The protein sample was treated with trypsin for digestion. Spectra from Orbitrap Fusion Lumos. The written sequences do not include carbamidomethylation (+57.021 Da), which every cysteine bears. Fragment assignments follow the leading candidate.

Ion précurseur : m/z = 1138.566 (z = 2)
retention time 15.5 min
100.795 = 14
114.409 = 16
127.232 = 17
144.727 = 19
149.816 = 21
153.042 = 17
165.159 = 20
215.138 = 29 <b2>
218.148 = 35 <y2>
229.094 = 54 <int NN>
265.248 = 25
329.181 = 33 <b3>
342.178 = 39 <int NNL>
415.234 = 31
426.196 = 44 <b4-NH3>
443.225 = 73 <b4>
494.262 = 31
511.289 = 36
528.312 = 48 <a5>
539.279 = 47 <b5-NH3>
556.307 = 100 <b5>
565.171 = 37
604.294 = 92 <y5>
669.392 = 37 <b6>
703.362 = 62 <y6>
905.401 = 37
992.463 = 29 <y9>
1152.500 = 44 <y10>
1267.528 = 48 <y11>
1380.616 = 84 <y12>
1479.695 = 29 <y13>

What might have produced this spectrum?
LTNNLIQVIDCSMAVQEEAK (99%)

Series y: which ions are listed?
y2, y5, y6, y9, y10, y11, y12 and y13.